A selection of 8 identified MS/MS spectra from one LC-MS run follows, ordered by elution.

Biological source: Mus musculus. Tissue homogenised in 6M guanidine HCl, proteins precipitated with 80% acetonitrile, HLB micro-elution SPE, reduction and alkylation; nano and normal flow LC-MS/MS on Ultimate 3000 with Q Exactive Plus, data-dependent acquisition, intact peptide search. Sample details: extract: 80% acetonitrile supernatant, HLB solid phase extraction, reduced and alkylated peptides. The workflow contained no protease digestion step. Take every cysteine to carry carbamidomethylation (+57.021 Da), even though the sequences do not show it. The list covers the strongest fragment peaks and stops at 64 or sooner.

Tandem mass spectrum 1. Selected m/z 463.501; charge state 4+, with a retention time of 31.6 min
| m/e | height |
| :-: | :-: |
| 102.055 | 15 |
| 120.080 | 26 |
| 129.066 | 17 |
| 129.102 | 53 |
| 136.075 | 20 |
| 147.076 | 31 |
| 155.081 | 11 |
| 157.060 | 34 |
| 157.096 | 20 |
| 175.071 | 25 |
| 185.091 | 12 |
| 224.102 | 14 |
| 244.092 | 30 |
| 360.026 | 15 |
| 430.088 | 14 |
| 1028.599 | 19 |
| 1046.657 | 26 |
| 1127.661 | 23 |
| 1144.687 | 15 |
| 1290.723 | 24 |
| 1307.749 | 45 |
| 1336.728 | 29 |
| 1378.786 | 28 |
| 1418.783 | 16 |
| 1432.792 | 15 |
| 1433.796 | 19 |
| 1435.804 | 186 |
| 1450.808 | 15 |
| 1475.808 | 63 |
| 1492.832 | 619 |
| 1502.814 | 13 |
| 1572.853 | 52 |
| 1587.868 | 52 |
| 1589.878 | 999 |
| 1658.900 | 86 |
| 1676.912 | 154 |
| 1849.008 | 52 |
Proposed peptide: SSSPGGAYVTRSSAVRLR [probable]
Source protein: Vimentin (Vim, P20152); Taxon: Mus musculus
Annotation:
129.066 int(GA)
136.075 imm(Y)
147.076 a2
155.081 int(PG)
157.060 b2-H2O
157.096 int(SP-CO)
175.071 b2
185.091 int(SP)
244.092 b3-H2O
1028.599 y9-NH3
1127.661 y10-NH3
1144.687 y10
1290.723 y11-NH3
1307.749 y11
1378.786 y12
1418.783 y13-NH3
1435.804 y13
1475.808 y14-NH3
1492.832 y14
1572.853 y15-NH3
1589.878 y15
1658.900 y16-H2O
1676.912 y16

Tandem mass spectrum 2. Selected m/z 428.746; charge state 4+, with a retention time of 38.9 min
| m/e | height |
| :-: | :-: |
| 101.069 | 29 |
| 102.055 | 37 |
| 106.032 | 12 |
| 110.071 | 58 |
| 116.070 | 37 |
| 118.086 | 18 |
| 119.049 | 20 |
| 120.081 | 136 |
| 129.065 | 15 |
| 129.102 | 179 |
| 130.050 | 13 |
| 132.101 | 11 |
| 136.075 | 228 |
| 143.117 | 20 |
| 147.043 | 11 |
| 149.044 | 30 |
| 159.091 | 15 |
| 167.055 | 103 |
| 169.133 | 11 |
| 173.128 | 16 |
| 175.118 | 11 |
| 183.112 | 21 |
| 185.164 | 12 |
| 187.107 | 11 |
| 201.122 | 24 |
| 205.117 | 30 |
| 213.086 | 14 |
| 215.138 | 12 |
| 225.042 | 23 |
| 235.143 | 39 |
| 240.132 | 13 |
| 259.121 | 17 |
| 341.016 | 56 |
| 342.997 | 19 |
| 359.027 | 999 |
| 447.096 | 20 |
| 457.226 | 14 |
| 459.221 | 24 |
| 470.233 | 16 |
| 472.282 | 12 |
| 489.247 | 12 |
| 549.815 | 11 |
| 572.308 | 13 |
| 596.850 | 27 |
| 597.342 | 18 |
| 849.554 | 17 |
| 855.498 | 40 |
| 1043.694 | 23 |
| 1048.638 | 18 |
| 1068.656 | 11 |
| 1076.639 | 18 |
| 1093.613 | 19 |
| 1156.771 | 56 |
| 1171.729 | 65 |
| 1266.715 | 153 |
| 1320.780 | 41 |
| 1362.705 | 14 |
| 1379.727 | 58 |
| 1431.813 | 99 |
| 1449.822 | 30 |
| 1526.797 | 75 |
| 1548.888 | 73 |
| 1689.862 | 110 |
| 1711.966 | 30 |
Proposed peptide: YVEKVDELKKKYGI [secure]
Source protein: Acyl-CoA-binding protein (Dbi, P31786); Taxon: Mus musculus
Annotation:
102.055 imm(E)
132.101 y1
136.075 imm(Y)
235.143 a2
596.850 y10++
849.554 y7
1093.613 y9
1320.780 y11
1431.813 y12-H2O
1449.822 y12
1548.888 y13

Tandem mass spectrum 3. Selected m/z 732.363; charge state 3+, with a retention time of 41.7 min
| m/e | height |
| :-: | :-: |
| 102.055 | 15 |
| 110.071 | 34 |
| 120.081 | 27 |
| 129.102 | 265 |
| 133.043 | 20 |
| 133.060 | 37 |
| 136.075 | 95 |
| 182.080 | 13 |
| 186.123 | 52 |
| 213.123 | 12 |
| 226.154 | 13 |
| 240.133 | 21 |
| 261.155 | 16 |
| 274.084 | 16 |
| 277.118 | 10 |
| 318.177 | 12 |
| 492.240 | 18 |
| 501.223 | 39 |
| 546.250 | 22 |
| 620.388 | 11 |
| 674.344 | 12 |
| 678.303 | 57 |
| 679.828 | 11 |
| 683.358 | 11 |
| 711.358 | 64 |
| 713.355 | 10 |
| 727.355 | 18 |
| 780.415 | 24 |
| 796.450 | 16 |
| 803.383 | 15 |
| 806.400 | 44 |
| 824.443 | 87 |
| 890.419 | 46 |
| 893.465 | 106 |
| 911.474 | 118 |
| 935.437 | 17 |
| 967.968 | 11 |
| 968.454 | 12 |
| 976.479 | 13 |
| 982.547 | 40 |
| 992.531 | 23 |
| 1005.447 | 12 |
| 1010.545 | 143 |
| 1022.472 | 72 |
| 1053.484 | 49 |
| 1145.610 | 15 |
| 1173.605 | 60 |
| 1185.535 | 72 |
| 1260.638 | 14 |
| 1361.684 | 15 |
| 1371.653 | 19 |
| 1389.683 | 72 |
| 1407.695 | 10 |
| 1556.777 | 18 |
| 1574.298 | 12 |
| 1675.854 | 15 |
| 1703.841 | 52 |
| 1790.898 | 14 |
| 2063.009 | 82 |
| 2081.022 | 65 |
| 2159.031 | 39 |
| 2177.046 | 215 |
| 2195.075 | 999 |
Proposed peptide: (+42.01)-ACARPLISVYSEKGESSGKN [secure]
Source protein: Large ribosomal subunit protein uL4 (Rpl4, Q9D8E6); Taxon: Mus musculus
Annotation:
102.055 imm(E)
133.043 imm(C(cam))
133.060 y1
136.075 imm(Y)
261.155 y2
274.084 b2
318.177 y3
492.240 y5
501.223 b4
678.303 y7
711.358 b6
796.450 a7
806.400 y8
824.443 b7
893.465 b8-H2O
911.474 b8
935.437 y9
967.968 b18++
982.547 a9
992.531 b9-H2O
1005.447 y10-NH3
1010.545 b9
1022.472 y10
1145.610 a10
1173.605 b10
1185.535 y11
1260.638 b11
1361.684 a12
1389.683 b12
1556.777 b14-H2O
1675.854 a15
1703.841 b15
2063.009 b19
2195.075 parent

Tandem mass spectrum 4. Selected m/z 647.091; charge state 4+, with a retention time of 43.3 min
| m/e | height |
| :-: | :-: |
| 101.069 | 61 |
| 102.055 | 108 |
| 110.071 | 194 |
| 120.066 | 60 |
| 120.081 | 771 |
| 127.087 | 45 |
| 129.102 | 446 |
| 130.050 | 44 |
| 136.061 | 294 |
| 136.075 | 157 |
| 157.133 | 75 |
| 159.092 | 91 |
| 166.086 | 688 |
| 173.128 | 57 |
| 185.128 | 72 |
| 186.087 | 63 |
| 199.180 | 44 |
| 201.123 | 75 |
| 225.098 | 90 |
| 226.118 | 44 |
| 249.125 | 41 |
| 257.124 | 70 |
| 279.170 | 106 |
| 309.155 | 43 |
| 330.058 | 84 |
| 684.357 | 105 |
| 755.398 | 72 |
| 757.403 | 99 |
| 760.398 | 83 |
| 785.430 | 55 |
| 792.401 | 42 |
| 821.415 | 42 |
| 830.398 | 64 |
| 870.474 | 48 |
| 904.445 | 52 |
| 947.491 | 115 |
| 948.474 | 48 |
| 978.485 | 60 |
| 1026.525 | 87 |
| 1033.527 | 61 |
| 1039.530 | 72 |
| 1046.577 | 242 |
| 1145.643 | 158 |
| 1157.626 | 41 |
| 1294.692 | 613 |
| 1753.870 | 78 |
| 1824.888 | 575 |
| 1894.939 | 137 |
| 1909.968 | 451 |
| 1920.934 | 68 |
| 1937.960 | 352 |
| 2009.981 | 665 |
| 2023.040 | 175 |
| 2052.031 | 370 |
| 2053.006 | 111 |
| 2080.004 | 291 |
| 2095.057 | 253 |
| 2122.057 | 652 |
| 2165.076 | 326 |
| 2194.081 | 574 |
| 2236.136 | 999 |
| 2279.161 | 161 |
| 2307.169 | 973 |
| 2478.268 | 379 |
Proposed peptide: SHQKRAPSFHDKYGNAILAGGAIF [probable]
Source protein: Cytochrome c oxidase subunit 7B, mitochondrial (Cox7b, P56393); Taxon: Mus musculus
Annotation:
110.071 imm(H)
120.081 imm(F)
136.075 imm(Y)
157.133 int(AI-CO)
166.086 y1
185.128 int(AI)
186.087 int(NA)
225.098 b2
257.124 int(AGGA)
279.170 y2
684.357 b18+++
904.445 b16-NH3++
1039.530 b9
1753.870 b15
1824.888 b16
1909.968 a17
1920.934 b17-NH3
1937.960 b17
2236.136 b21
2279.161 a22
2307.169 b22

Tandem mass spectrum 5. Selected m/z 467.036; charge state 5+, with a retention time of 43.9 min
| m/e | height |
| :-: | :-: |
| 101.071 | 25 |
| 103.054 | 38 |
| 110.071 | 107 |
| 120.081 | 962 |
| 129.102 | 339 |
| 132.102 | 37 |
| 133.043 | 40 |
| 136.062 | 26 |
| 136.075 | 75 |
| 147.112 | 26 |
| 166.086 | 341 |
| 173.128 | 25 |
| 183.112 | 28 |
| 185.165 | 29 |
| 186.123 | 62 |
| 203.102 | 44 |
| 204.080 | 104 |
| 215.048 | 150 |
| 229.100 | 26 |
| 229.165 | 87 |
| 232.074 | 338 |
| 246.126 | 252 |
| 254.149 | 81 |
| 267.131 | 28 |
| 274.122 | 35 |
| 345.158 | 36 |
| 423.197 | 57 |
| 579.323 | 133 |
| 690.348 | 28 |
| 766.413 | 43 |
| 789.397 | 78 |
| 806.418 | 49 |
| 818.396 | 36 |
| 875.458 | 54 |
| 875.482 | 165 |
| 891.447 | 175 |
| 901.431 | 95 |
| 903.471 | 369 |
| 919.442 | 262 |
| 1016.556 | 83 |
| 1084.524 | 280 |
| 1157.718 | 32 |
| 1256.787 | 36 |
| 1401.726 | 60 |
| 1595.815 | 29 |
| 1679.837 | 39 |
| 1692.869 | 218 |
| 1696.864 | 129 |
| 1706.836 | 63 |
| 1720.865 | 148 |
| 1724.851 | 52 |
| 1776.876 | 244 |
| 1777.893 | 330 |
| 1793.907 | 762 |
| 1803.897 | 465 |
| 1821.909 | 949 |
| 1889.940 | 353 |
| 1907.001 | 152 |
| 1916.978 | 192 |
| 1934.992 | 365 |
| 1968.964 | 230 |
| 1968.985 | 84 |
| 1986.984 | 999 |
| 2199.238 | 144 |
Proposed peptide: ACLPNLERVGHPKERCFTF [probable]
Source protein: NADH-cytochrome b5 reductase 3 (Cyb5r3, Q9DCN2); Taxon: Mus musculus
Annotation:
110.071 imm(H)
120.081 imm(F)
133.043 imm(C(cam))
166.086 y1
204.080 a2
232.074 b2
267.131 y2
345.158 b3
818.396 int(PKERCF)
1084.524 y8
1889.940 y15
1968.985 y16-H2O
1986.984 y16

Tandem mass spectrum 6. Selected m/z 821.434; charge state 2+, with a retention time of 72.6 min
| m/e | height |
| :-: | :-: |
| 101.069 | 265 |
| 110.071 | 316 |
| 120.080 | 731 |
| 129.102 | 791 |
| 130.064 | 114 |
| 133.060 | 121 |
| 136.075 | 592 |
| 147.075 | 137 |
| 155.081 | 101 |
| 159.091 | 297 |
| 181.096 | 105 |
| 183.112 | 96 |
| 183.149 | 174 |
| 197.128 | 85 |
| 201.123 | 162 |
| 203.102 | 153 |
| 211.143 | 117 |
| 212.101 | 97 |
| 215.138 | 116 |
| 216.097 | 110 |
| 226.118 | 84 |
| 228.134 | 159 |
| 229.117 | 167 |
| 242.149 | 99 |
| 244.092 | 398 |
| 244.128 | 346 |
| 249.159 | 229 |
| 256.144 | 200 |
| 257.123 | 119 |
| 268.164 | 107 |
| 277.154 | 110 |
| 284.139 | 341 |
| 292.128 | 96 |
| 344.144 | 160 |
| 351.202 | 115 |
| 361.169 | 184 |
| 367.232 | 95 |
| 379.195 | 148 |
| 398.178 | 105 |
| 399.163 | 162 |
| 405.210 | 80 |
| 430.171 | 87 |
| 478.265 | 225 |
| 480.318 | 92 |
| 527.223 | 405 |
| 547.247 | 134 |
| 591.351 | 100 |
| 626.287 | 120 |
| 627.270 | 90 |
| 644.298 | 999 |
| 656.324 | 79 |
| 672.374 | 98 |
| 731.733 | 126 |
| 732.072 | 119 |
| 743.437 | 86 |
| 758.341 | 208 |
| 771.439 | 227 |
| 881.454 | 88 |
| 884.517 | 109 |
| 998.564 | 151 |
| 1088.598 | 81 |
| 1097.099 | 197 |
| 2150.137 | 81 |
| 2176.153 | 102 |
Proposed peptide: LYQGPIVLNPWDQV [secure]
Source protein: Alpha-S2-casein (CSN1S2, P02663); Taxon: Bos taurus
Annotation:
101.069 imm(Q)
136.075 imm(Y)
159.091 imm(W)
228.134 y2-H2O
229.117 y2-NH3
249.159 a2
268.164 int(GPI)
277.154 b2
344.144 y3-NH3
361.169 y3
367.232 int(GPIV)
398.178 int(NPW)
399.163 int(PWD)
405.210 b3
430.171 int(WDQ)
527.223 int(PWDQ)
547.247 y4
626.287 y5-H2O
627.270 y5-NH3
644.298 y5
672.374 b6
743.437 a7
758.341 y6
771.439 b7
884.517 b8
998.564 b9

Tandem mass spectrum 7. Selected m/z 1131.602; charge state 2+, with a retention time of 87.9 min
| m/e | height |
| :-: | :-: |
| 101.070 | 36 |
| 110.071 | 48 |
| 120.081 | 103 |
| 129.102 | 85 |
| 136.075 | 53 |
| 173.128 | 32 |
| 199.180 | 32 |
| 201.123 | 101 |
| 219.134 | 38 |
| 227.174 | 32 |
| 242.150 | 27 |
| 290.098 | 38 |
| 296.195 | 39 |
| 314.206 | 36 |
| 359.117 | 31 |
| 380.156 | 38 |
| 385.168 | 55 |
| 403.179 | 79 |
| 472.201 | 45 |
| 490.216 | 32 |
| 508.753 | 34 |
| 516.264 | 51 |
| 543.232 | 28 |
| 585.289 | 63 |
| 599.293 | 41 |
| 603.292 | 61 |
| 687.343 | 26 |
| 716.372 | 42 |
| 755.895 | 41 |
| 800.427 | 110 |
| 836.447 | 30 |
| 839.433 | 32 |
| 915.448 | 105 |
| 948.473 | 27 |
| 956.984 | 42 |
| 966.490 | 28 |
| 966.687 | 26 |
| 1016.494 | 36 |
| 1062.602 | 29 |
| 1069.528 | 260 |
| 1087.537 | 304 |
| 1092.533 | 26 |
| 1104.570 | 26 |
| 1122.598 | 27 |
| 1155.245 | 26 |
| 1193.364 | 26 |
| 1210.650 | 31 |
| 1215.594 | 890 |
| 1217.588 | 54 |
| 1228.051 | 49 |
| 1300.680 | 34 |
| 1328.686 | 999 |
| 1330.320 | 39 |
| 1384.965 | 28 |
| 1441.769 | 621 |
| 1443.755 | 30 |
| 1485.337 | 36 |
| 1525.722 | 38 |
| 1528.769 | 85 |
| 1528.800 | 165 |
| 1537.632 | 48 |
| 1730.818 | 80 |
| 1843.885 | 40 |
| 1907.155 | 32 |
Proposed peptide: (+42.01)-AEHPPLLDTAQILSSDISLLS [secure]
Source protein: Fibronectin type-III domain-containing protein 3A (Fndc3a, Q8BX90); Taxon: Mus musculus
Annotation:
101.070 imm(Q)
110.071 imm(H)
199.180 int(LL-CO)
201.123 y2-H2O
219.134 y2
227.174 int(LL)
242.150 int(QI)
290.098 int(SSD)
314.206 y3-H2O
380.156 b3
403.179 int(LSSD)
599.293 b11-H2O++
687.343 b6
716.372 y7-H2O
755.895 b14-H2O++
800.427 b7
915.448 b8
956.984 b18-H2O++
1016.494 b9
1069.528 b10-H2O
1087.537 b10
1122.598 parent-H2O++
1215.594 b11
1300.680 a12
1328.686 b12
1441.769 b13
1528.800 b14

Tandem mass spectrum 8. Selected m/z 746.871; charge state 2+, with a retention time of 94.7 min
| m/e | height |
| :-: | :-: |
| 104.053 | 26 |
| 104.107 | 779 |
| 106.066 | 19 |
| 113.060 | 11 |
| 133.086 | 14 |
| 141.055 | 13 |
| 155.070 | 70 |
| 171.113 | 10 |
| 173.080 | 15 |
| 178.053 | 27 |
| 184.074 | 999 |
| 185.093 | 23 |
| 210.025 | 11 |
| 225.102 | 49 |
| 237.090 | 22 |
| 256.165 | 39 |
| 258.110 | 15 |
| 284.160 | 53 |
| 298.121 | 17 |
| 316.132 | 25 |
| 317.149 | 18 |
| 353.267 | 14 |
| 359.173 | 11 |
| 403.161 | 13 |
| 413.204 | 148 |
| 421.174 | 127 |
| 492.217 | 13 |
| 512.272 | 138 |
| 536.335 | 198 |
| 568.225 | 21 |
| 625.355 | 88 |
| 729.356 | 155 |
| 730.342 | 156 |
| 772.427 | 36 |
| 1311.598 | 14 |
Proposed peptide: (+42.01)-AGLEVLFASAAPSMS [secure]
Source protein: Proteasome inhibitor PI31 subunit (Psmf1, Q8BHL8); Taxon: Mus musculus
Annotation:
104.053 imm(M)
237.090 y2
256.165 a3
284.160 b3
298.121 int(PSM-H2O)
316.132 int(PSM)
403.161 y4-H2O
413.204 b4
421.174 y4
492.217 y5
512.272 b5
625.355 b6
772.427 b7